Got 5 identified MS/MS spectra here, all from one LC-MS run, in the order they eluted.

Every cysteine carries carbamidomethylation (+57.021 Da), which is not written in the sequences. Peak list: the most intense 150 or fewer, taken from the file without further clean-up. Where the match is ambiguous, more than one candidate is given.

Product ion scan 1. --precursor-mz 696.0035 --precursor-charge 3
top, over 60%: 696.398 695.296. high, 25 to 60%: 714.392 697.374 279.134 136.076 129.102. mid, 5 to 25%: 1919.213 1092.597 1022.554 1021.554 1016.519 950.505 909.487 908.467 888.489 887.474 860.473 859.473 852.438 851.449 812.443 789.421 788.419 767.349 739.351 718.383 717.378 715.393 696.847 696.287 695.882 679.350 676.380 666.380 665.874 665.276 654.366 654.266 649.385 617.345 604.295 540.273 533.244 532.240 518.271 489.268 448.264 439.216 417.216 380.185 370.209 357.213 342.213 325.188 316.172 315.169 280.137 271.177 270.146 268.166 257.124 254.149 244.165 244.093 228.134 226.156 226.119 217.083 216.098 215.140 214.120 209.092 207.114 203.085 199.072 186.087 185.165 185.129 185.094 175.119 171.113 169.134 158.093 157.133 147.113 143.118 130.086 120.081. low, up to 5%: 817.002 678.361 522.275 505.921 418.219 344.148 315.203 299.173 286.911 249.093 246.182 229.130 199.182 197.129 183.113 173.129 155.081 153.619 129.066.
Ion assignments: 129.102 = y1-H2O; 788.419 = y7; 147.113 = y1; 717.378 = y6; 130.086 = y1-NH3; 604.295 = y5; 887.474 = y8; 739.351 = a7; 1016.519 = y9; 767.349 = b7; 489.268 = y4; 718.383 = y6 iso1; 789.421 = y7 iso1; 654.266 = b6; 357.213 = y3-NH3; 246.182 = y2
Interpretation: MEHQAGINTSEVAIDDQVK with an M+1 precursor - high

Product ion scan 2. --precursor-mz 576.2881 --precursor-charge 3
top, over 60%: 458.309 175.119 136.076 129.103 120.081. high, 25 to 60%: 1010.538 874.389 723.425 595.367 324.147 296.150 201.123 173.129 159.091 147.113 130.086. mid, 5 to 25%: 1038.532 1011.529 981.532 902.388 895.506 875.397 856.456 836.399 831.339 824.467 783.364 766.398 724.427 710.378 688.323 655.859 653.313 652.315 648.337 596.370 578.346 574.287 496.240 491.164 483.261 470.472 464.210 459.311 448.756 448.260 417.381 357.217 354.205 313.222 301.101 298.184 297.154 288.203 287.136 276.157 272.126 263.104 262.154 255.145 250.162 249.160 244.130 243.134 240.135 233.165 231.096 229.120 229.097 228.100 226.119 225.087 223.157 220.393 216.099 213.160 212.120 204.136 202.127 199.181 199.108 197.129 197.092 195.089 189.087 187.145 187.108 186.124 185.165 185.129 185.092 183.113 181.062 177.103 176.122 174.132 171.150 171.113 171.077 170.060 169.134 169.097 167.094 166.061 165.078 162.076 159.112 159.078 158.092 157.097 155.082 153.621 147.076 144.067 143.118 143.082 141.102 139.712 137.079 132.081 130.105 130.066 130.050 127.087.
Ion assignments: 120.081 = immonium F; 175.119 = y1; 458.309 = y4; 324.147 = b2; 296.150 = a2; 159.091 = immonium W; 723.425 = y6; 595.367 = y5; 874.389 = a8; 1010.538 = y9; 596.370 = y5 iso1; 288.203 = y2; 831.339 = b7; 895.506 = y8; 824.467 = y7; 459.311 = y4 iso1; 724.427 = y6 iso1; 298.184 = y5^2; 297.154 = a2 iso1; 448.260 = y8^2; 875.397 = a8 iso1; 158.092 = y1-NH3; 578.346 = y5-NH3; 902.388 = b8; 176.122 = y1 iso1
Interpretation: HWSTGFDATQHGILR with an M+1 precursor - very high

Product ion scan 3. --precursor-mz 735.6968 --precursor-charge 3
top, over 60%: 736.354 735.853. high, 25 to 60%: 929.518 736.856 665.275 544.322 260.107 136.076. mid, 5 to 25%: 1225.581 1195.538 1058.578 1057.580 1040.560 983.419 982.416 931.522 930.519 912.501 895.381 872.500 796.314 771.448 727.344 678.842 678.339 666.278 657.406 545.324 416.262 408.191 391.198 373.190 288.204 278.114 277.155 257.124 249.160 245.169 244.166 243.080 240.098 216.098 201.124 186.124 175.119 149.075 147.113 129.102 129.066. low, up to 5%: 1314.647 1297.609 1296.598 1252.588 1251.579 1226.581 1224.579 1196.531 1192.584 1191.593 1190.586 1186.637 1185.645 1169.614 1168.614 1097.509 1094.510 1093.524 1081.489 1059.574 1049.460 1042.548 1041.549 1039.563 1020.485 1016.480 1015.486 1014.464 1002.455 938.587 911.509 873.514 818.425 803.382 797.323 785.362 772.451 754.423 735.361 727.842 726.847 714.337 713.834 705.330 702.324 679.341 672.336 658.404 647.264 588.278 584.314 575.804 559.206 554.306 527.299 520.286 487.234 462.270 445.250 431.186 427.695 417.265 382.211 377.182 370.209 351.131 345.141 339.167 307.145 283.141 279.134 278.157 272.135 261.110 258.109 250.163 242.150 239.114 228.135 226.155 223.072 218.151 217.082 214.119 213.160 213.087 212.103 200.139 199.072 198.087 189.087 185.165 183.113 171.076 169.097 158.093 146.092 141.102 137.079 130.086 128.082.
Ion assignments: 929.518 = y8; 260.107 = b2; 544.322 = y4; 175.119 = y1; 930.519 = y8 iso1; 1057.580 = y9; 416.262 = y3; 771.448 = y6; 657.406 = y5; 872.500 = y7; 1058.578 = y9 iso1; 288.204 = y2; 243.080 = b2-NH3; 1040.560 = y9-NH3; 373.190 = b3; 545.324 = y4 iso1; 931.522 = y8 iso2; 772.451 = y6 iso1; 911.509 = y8-H2O; 1185.645 = y10; 527.299 = y4-NH3; 158.093 = y1-NH3; 1168.614 = y10-NH3; 261.110 = b2 iso1; 658.404 = y5 iso1; 735.361 = p^3; 1039.563 = y9-H2O; 584.314 = y10-H2O^2; 487.234 = b4; 345.141 = int. SEQ; 588.278 = b5; 431.186 = int. NTNT; 417.265 = y3 iso1; 754.423 = y6-NH3; 1169.614 = y10-NH3 iso1; 520.286 = y9-H2O^2; 785.362 = b7-H2O; 1059.574 = y9 iso2; 702.324 = b6; 370.209 = int. IQQ
Interpretation: MQINTNTSEQQGTNIQQLR with an M+1 precursor - very high

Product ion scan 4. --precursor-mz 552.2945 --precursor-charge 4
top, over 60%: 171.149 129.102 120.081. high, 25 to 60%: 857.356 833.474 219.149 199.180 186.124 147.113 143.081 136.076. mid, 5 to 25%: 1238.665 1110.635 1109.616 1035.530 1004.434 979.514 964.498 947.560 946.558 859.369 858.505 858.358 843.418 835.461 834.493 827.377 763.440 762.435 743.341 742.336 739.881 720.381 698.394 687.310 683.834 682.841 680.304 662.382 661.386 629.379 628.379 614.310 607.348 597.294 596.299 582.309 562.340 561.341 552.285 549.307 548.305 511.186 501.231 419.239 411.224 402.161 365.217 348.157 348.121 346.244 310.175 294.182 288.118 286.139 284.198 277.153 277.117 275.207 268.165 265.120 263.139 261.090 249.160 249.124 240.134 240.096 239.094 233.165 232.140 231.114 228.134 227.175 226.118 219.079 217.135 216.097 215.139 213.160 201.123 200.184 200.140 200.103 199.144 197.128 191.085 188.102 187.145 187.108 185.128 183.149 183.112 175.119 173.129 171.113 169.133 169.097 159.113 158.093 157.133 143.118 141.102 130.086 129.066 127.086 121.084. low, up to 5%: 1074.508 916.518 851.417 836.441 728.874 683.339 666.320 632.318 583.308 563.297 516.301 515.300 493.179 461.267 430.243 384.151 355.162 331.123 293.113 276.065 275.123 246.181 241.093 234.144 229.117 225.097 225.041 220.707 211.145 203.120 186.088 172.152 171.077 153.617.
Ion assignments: 120.081 = immonium F; 129.102 = y1-H2O; 147.113 = y1; 561.341 = y5; 130.086 = y1-NH3; 402.161 = b4; 286.139 = int. DAV; 501.231 = b5; 365.217 = y3; 294.182 = y2; 835.461 = y7; 597.294 = b6-NH3; 216.097 = b2; 268.165 = int. PVA; 562.340 = y5 iso1; 698.394 = y6; 188.102 = a2; 121.084 = immonium F iso1; 596.299 = b6-H2O; 682.841 = y13^2; 183.112 = y3^2; 277.153 = y2-NH3; 1035.530 = y9; 614.310 = b6; 964.498 = y8; 288.118 = int. TDA; 284.198 = int. AVL; 384.151 = b4-H2O; 331.123 = b3; 683.339 = y13^2 iso1
Interpretation: NTDAVLIIGSNAAEHHPVAFK with an M+2 precursor - very high

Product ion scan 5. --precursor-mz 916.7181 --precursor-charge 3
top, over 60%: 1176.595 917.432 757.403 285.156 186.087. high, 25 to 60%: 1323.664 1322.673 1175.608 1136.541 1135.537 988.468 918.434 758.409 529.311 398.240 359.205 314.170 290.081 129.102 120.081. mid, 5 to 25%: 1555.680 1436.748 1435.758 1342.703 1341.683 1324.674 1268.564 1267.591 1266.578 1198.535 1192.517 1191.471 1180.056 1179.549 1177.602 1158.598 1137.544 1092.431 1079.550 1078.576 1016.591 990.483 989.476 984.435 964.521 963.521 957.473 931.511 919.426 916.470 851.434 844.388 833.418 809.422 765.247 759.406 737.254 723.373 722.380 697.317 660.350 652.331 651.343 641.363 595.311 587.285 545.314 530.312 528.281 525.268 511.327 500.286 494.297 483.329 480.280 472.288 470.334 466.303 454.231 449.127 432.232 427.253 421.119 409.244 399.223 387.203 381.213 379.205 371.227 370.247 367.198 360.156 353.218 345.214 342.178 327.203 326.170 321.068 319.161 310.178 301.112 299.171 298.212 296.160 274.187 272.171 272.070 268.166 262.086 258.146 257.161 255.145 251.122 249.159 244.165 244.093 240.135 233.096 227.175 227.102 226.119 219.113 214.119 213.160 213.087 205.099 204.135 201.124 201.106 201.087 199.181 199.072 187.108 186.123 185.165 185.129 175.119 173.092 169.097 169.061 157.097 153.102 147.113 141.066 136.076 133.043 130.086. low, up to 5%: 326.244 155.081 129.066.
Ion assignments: 757.403 = y7; 988.468 = y9; 120.081 = immonium F; 1135.537 = y10; 758.409 = y7 iso1; 314.170 = b3; 359.205 = y3; 529.311 = y5; 1136.541 = y10 iso1; 133.043 = immonium C(cam); 201.087 = b2; 989.476 = y9 iso1; 272.171 = y2; 175.119 = y1; 759.406 = y7 iso2; 990.483 = y9 iso2; 1137.544 = y10 iso2; 660.350 = y6; 1266.578 = y11; 421.119 = int. CEM; 1267.591 = y11 iso1; 449.127 = int. CCQ; 240.135 = int. GLS-H2O; 1092.431 = b9; 173.092 = a2; 427.253 = b4; 255.145 = y2-NH3; 409.244 = b4-H2O; 472.288 = y4; 258.146 = int. GLS; 530.312 = y5 iso1; 379.205 = y7^2; 296.160 = b3-H2O; 587.285 = b5; 298.212 = int. AII; 342.178 = y3-NH3
Interpretation: EAIICCQCGVCEMFACPMGLSPR with an M+2 precursor - very high

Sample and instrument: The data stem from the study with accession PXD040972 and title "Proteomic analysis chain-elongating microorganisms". The peptides come from proteins digested with trypsin. Peptides were fragmented with HCD and the spectra were recorded on Q Exactive.